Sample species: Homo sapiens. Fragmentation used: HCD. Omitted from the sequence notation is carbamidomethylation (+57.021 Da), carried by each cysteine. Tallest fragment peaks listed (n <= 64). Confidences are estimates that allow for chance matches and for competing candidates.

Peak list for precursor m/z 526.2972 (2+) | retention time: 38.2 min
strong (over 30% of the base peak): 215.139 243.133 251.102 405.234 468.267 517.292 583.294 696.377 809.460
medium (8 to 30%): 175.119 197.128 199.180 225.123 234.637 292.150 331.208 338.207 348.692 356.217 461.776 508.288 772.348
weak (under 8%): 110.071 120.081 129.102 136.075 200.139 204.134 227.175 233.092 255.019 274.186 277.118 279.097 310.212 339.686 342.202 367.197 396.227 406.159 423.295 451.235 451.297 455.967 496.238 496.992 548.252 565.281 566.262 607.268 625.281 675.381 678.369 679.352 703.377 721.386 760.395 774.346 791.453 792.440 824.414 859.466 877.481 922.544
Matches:
* ELLLDHGVR - high, 99%
Modifications: none
Chemical formula: C46H78N14O14
Calculated mass: 1050.5822 Da
From protein: Protein phosphatase 1 regulatory inhibitor subunit 16B (PPP1R16B, Q96T49)
Location: 246-254
Residues whose order the peaks leave open: none
Labelled peaks:
517.292 precursor-H2O++
468.267 y4
696.377 y6
583.294 y5
215.139 a2
809.460 y7
243.133 b2
405.234 y7++
331.208 y3
348.692 y6++
356.217 b3
338.207 b3-H2O
175.119 y1
225.123 b2-H2O
461.776 y8++
199.180 int LL-CO
234.637 y4++
292.150 y5++
227.175 int LL
342.202 int LLD
110.071 imm(H)
339.686 y6-H2O++
679.352 y6-NH3
274.186 y2
678.369 y6-H2O
703.377 b6-H2O
565.281 y5-H2O
396.227 y7-H2O++
859.466 b8-H2O
792.440 y7-NH3
791.453 y7-H2O
566.262 y5-NH3
877.481 b8
760.395 b7-H2O
721.386 b6
922.544 y8